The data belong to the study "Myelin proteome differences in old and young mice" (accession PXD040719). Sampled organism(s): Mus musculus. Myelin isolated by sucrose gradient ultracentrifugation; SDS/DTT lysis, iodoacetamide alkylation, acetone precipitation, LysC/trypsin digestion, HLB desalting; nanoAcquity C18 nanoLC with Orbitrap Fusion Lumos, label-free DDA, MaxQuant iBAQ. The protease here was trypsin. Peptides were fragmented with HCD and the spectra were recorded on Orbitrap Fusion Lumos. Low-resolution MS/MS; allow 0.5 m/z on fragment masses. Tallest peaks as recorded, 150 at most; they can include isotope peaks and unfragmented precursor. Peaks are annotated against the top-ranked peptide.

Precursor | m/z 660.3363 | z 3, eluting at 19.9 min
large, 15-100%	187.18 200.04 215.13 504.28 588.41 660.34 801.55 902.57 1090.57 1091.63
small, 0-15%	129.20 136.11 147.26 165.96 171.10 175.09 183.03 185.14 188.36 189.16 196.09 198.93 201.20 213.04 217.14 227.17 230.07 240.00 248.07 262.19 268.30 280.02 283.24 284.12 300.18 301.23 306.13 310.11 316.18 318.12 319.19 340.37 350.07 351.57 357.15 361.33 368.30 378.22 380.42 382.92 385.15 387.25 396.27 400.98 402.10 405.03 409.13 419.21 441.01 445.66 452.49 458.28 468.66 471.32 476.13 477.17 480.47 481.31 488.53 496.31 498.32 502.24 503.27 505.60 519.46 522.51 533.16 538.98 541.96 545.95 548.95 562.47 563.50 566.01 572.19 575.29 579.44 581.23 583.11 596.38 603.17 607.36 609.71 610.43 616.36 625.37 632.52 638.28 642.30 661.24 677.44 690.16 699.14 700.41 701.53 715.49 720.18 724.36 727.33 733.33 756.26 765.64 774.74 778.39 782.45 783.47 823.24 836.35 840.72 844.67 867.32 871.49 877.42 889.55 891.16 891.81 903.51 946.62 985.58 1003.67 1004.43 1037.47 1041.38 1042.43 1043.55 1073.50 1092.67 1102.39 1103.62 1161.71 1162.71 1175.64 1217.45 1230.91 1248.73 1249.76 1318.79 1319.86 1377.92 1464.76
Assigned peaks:
y1	147.26
y2	248.07
y3	361.33
y4	498.32
y5++	300.18
y6	700.41
y7	801.55
y8	902.57
y9	1003.67
y9++	502.24
y10	1090.57
y10++	545.95
y11	1161.71
y12	1248.73
y14	1464.76
y14++	733.33
y15++	783.47
b2	200.04
b3	301.23
b9	889.55
y4-NH3	481.31
b4-H2O	396.27
b9-H2O	871.49
y6 M+1	701.53
y8 M+1	903.51
y10 M+1	1091.63
y12 M+1	1249.76
Putative IDs:
* AQTITSESASTTTTTHITK [very high, 99%]
Modified residues: none
Monoisotopic mass: 1977.9855 Da
Precursor mass error: +0.8 ppm
Matched intensity: 27%
Species: Mus musculus
Specificity: one end was not made by the enzyme